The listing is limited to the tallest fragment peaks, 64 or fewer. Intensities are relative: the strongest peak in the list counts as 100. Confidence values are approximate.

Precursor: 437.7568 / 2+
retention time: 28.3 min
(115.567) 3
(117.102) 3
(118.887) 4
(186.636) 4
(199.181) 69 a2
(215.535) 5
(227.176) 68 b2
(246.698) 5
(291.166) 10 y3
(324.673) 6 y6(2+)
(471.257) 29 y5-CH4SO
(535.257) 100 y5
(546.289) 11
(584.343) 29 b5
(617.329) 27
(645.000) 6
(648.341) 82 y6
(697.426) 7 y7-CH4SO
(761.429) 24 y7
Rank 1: ILLPM[+15.9949]SGK, probability 90% / ILLP[+15.9949]MSGK, probability 5%
Too few site-determining ions to place the modification firmly.
Modified residues: oxidation on M5
Formula: C39H71N9O11S
Calculated monoisotopic mass: 873.4994 Da
Precursor neutral mass: 873.499 Da
Peptide ends: one end was not made by the enzyme
Order not fixed by the main ion series: P4-M5, S6-K8

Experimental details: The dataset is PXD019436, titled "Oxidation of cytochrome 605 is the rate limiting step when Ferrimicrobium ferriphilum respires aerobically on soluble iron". This one is from Ferrimicrobium acidiphilum DSM 19497. Sample conditions: strain: DSM 19497; material: cells. The digest was prepared with trypsin. Which instrument and fragmentation? Orbitrap Fusion and HCD.